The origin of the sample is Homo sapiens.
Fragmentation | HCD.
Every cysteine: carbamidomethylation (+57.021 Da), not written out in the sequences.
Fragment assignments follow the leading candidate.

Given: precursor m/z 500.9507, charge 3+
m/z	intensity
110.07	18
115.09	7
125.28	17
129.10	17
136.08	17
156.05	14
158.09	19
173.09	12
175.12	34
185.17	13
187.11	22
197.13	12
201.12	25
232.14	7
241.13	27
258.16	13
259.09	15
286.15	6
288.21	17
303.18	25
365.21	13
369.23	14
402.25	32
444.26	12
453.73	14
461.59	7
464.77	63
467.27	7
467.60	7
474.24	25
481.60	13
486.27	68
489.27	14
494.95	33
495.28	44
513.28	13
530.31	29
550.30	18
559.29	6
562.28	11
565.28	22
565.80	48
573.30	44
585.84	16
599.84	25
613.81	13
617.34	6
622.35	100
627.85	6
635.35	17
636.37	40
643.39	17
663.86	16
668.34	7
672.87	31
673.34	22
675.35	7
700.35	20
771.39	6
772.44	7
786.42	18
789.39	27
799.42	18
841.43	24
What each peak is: 158.09 (y1-NH3), 175.12 (y1), 201.12 (int IS), 232.14 (y2), 241.13 (b2-NH3), 258.16 (b2), 286.15 (y3-NH3), 303.18 (y3), 365.21 (b6^2+), 402.25 (y4), 464.77 (y8^2+), 467.27 (y12^3+), 467.60 (y12^3+ isotope), 486.27 (b8^2+), 494.95 (parent-H2O^3+), 495.28 (parent-H2O^3+ isotope), 513.28 (y5-NH3), 530.31 (y5), 550.30 (b9^2+), 565.80 (y10^2+), 573.30 (b5), 599.84 (b10^2+), 622.35 (y11^2+), 635.35 (b11^2+), 643.39 (y6), 663.86 (b12^2+), 772.44 (y7), 841.43 (b7-NH3)
Peptide call: TRISDRELQVAGR
Probability correct: 99%
Alternative assignments: none
Molecular formula: C61H109N23O21; Share of listed intensity explained: 58%; Backbone bonds with an ion: 11 of 12; Species: Homo sapiens; Measured neutral mass: 1499.830 Da; Residues whose order the peaks leave open: S4-D5